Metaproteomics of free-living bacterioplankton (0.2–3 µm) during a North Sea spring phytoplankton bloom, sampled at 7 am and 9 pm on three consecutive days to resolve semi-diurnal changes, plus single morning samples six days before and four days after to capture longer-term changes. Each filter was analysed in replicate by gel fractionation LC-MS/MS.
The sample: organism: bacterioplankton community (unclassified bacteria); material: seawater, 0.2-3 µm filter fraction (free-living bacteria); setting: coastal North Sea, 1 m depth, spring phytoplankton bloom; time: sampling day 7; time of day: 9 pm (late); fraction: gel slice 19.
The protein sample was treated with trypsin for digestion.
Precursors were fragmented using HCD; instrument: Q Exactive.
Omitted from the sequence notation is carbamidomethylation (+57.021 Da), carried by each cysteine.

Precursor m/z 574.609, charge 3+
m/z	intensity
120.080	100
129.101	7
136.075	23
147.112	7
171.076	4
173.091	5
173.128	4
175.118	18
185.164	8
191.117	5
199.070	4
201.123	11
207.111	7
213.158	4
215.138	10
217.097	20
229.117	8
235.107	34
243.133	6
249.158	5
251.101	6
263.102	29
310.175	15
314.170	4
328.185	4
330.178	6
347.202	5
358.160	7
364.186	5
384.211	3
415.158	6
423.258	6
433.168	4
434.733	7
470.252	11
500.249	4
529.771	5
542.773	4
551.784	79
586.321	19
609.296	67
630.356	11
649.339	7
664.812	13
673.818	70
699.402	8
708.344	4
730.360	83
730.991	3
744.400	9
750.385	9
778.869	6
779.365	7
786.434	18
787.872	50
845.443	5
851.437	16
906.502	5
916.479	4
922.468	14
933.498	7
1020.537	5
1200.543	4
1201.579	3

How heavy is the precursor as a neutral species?
Subtract 1.00728 from the m/z and multiply the result by 3: 1720.805 Da.

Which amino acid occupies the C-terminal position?
Arginine, symbol R.

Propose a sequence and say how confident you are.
{"FDLEDYATTYRATR": 0.99}

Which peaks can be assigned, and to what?
120.080 imm(F), 136.075 imm(Y), 173.091 int AT, 175.118 y1, 201.123 int DL-CO, 215.138 int LE-CO, 229.117 int DL, 235.107 a2, 243.133 int LE, 263.102 b2, 330.178 y3-NH3, 347.202 y3, 358.160 int DLE, 384.211 y6^2+, 434.733 y7^2+, 470.252 y8^2+, 542.773 y9-H2O^2+, 551.784 y9^2+, 609.296 y10^2+, 649.339 y5-NH3, 664.812 y11-H2O^2+, 673.818 y11^2+, 730.360 y12^2+, 750.385 y6-NH3, 778.869 y13-H2O^2+, 779.365 y13-NH3^2+, 787.872 y13^2+, 851.437 y7-NH3, 922.468 y8-NH3

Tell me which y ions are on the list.
y1, y3, y6, y7, y8, y9, y10, y11, y12 and y13.

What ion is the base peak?
Peak m/z 120.080 -> imm(F): the immonium ion of phenylalanine.

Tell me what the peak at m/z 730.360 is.
The peak at m/z 730.360 is y12^2+: the last 12 residues (LEDYATTYRATR), charge 2+.

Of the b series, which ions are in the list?
b2.